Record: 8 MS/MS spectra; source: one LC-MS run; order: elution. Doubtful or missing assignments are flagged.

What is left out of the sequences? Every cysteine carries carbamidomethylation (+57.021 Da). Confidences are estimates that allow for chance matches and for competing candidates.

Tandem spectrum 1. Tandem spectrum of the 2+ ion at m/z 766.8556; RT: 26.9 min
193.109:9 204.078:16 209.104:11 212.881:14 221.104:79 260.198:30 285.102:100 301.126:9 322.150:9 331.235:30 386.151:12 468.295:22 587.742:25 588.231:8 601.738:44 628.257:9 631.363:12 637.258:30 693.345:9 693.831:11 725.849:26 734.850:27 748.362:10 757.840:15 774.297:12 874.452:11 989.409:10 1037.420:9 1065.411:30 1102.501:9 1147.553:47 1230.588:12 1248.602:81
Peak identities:
m/z 260.198: y2 +LK
m/z 331.235: y3 +A
m/z 468.295: y4 +H
m/z 631.363: y5 +Y
m/z 874.452: y7 +DQ
m/z 1147.553: y9 +CL
m/z 1248.602: y10 +T
m/z 693.345: y11 2+ +H
m/z 285.102: b2 +M(+15.99)H
m/z 386.151: b3 +T
m/z 774.297: b6 +CLD
m/z 1065.411: b8 +QY
m/z 601.738: b9 2+ +H
m/z 637.258: b10 2+ +A
m/z 1230.588: y10-H2O
m/z 221.104: b2-CH4SO
m/z 322.150: b3-CH4SO
m/z 628.257: b10-H2O 2+
m/z 1037.420: a8
m/z 757.840: precursor-H2O 2+
m/z 209.104: internal HA
Proposed sequence: M(+15.99)HTCLDQYHALK
Confidence in the match: firm, 99%
Protein's organism: Brucella abortus
Measured neutral mass: 1531.697 Da

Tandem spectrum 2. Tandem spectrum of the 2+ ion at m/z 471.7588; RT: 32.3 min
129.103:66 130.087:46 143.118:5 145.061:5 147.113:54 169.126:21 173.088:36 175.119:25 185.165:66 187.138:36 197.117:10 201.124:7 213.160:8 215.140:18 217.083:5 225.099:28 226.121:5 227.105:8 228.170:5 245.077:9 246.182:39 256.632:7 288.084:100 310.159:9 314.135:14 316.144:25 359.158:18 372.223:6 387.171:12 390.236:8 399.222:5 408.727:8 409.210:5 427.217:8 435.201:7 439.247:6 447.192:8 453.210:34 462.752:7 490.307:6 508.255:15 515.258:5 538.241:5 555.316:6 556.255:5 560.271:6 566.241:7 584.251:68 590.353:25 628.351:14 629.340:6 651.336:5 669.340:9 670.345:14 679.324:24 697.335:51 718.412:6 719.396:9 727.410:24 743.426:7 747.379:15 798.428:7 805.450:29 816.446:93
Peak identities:
m/z 147.113: y1 +K
m/z 246.182: y2 +V
m/z 490.307: y4 +MI
m/z 718.412: y6 +LD
m/z 805.450: y7 +S
m/z 225.099: b2 +HS
m/z 453.210: b4 +LD
m/z 584.251: b5 +M
m/z 697.335: b6 +I
m/z 129.103: y1-H2O
m/z 130.087: y1-NH3
m/z 228.170: y2-H2O
m/z 435.201: b4-H2O
m/z 566.241: b5-H2O
m/z 679.324: b6-H2O
m/z 556.255: a5
m/z 669.340: a6
m/z 462.752: precursor-H2O 2+
m/z 447.192: internal SLDM
Proposed sequence: HSLDMIVK
Confidence in the match: firm, 99%
Protein's organism: Brucella abortus
Measured neutral mass: 941.503 Da

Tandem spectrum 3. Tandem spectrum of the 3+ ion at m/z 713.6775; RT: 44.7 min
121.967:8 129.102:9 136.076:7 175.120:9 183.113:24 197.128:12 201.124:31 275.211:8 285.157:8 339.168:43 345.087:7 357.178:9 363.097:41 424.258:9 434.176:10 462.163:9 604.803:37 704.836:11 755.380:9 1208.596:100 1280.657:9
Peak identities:
m/z 275.211: y2 +KK
m/z 1208.596: y10
m/z 604.803: y10 2+
m/z 755.380: y13 2+ +SDV
m/z 357.178: b3 +EVQ
m/z 129.102: y1-H2O
m/z 339.168: b3-H2O
m/z 201.124: a2
m/z 197.128: internal VP
m/z 345.087: internal CSD-H2O
m/z 363.097: internal CSD
m/z 462.163: internal CSDV
m/z 136.076: imm. Y
Proposed sequence: EVQICSDVPAEQMDYVKK
Confidence in the match: tentative, 60%
Measured neutral mass: 2138.011 Da

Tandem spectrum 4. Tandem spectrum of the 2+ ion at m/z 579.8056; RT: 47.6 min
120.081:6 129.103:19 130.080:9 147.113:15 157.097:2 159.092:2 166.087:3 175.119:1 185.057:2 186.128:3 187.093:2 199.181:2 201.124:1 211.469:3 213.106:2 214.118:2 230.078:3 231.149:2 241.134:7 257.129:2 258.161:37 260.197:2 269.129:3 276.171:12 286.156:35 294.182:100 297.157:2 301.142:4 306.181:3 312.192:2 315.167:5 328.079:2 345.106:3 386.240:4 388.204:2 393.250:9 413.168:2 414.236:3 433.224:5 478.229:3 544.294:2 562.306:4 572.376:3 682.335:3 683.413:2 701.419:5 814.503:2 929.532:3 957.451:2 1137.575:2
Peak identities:
m/z 147.113: y1 +K
m/z 260.197: y2 +L
m/z 572.376: y5 +VNV
m/z 701.419: y6 +E
m/z 814.503: y7 +L
m/z 929.532: y8 +D
m/z 230.078: b2 +DN
m/z 345.106: b3 +D
m/z 129.103: y1-H2O
m/z 683.413: y6-H2O
m/z 328.079: b3-NH3
Proposed sequence: DNDLEVNVLK
Confidence in the match: good, 90%
Protein's organism: Brucella abortus
Measured neutral mass: 1157.597 Da

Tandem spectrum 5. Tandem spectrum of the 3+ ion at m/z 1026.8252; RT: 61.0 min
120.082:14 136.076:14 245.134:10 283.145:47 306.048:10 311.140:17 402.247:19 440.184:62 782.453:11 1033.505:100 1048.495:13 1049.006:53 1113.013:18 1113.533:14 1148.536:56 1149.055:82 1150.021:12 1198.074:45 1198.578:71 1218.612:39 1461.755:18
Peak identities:
m/z 402.247: y4
m/z 1033.505: y10
m/z 1218.612: y12 +GK
m/z 1461.755: y14 +KD
m/z 1048.495: y20 2+
m/z 1113.013: y21 2+ +E
m/z 1148.536: y22 2+ +A
m/z 1198.074: y23 2+ +V
m/z 311.140: b2 +FY
m/z 440.184: b3 +E
m/z 283.145: a2
m/z 120.082: imm. F
m/z 136.076: imm. Y
m/z 1198.578: y23 2+ isotope
Proposed sequence: FYEMLVAEGGEYLDKDGKPAFNSDAGVR
Confidence in the match: good, 90%
Protein's organism: Brucella abortus
Measured neutral mass: 3077.454 Da

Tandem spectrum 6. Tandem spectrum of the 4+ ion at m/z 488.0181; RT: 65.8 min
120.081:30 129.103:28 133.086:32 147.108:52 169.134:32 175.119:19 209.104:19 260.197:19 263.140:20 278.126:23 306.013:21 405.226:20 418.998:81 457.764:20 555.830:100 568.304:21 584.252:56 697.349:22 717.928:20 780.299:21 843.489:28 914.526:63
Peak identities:
m/z 260.197: y2 +LK
m/z 843.489: y6
m/z 914.526: y7 +A
m/z 457.764: y7 2+
m/z 555.830: y9 2+ +PV
m/z 584.252: b5
m/z 129.103: y1-H2O
m/z 278.126: b3-CH4SO
m/z 209.104: internal AH
m/z 405.226: internal PVAH
m/z 120.081: imm. F
Proposed sequence: M(+15.99)GHIELAAPVAHIWFLK
Confidence in the match: good, 90%
Protein's organism: Brucella abortus
Measured neutral mass: 1948.043 Da

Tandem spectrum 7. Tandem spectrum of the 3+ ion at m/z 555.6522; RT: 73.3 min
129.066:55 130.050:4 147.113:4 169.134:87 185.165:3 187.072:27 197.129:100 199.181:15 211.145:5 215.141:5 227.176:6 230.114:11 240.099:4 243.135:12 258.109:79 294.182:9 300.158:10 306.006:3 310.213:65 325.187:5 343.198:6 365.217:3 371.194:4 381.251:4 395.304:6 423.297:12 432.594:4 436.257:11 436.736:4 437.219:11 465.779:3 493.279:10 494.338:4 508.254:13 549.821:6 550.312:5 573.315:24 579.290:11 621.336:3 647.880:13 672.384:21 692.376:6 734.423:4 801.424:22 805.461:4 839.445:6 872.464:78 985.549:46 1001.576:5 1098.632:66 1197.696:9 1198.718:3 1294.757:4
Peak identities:
m/z 147.113: y1 +K
m/z 294.182: y2 +F
m/z 365.217: y3 +A
m/z 436.257: y4 +A
m/z 573.315: y5 +H
m/z 672.384: y6 +V
m/z 801.424: y7 +E
m/z 872.464: y8 +A
m/z 436.736: y8 2+
m/z 985.549: y9 +I
m/z 493.279: y9 2+
m/z 1098.632: y10 +L
m/z 549.821: y10 2+
m/z 1197.696: y11 +V
m/z 1294.757: y12 +P
m/z 647.880: y12 2+
m/z 129.066: b2 +AG
m/z 258.109: b3 +E
m/z 371.194: b4 +L
m/z 240.099: b3-H2O
m/z 230.114: a3
m/z 343.198: a4
m/z 169.134: internal PV-CO
m/z 187.072: internal GE
m/z 197.129: internal PV
m/z 199.181: internal LI-CO
m/z 211.145: internal LP
m/z 215.141: internal EL-CO
m/z 227.176: internal LI
m/z 243.135: internal EL
m/z 300.158: internal GEL
m/z 310.213: internal LPV
m/z 423.297: internal LPVL
m/z 494.338: internal PVLIA
Proposed sequence: AGELPVLIAEVHAAFK
Confidence in the match: firm, 99%
Protein's organism: Brucella abortus
Measured neutral mass: 1663.935 Da

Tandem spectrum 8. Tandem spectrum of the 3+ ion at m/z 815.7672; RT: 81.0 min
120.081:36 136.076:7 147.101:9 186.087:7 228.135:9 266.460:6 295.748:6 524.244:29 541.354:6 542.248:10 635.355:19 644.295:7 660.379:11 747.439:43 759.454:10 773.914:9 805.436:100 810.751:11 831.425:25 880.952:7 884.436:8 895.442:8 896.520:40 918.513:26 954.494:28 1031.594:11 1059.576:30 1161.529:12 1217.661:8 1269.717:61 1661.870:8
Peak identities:
m/z 805.436: y6
m/z 918.513: y7 +L
m/z 1031.594: y8 +I
m/z 1217.661: y10 +DA
m/z 773.914: y13 2+ +ETV
m/z 136.076: imm. Y
Proposed sequence: TLQGMGITPETVDAILPAYLWR
Confidence in the match: tentative, 60%
Measured neutral mass: 2444.280 Da

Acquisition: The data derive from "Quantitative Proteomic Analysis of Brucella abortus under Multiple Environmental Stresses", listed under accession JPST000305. Species: Brucella abortus. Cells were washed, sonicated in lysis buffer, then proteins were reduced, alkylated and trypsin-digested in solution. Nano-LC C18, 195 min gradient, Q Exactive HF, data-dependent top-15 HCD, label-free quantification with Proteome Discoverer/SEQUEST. Conditions of this sample: strain: 104-M; material: cells. The protein sample was treated with trypsin for digestion.